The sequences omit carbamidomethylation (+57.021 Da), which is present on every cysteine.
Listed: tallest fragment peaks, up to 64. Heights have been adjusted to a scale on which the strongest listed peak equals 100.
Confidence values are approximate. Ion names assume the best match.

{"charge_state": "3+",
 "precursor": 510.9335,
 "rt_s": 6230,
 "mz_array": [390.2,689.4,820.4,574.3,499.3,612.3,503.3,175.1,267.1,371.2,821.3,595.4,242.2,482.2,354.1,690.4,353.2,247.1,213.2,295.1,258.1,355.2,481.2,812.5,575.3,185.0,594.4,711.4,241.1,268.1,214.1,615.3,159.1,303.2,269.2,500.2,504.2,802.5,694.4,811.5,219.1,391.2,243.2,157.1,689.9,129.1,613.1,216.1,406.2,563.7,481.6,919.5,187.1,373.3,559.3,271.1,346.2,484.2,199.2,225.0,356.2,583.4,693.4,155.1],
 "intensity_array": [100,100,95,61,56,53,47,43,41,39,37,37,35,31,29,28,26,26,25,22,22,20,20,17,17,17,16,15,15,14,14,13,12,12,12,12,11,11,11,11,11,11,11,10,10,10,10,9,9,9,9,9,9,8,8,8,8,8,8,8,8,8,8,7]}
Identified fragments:
| m/z | ion |
|---|---|
| 390.2 | y3 |
| 689.4 | y6 |
| 820.4 | y7 |
| 574.3 | y5 |
| 499.3 | b4 |
| 612.3 | b5 |
| 503.3 | y4 |
| 175.1 | y1 |
| 371.2 | b3 |
| 821.3 | y7 iso1 |
| 482.2 | b4-NH3 |
| 353.2 | b3-H2O |
| 258.1 | b2 |
| 481.2 | b4-H2O |
| 575.3 | y5 iso1 |
| 594.4 | b5-H2O |
| 711.4 | b6 |
| 241.1 | b2-NH3 |
| 615.3 | b11 2+ |
| 303.2 | y2 |
| 500.2 | b4 iso1 |
| 504.2 | y4 iso1 |
| 391.2 | y3 iso1 |
| 157.1 | y1-H2O |
| 919.5 | y8 |
Rank 1: QELQLVMDAISQR
Match probability: 99%
Molecular formula: C64H111N19O22S; Theoretical neutral mass: 1529.7872 Da; Precursor mass error: -5.5 ppm; Bond coverage: 11 of 12; From protein: Uncharacterized protein (AB1Y20_005325, A0AB34J5M3); Protein positions: 660-672; Species: Prymnesium parvum; Observed mass: 1529.779 Da; Order taken from the database: Q1-E2

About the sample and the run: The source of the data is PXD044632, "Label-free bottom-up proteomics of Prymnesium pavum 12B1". Species: Prymnesium parvum. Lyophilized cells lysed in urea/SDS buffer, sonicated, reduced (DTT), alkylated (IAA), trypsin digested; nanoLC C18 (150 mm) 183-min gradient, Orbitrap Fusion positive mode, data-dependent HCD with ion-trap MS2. Experimental condition: strain: 12B1; material: lyophilized cell pellet; extract: tryptic peptides (urea/SDS lysate). Protease for the digest: trypsin. Recorded with HCD fragmentation (instrument: Orbitrap Fusion). Low-resolution MS/MS; allow 0.5 m/z on fragment masses.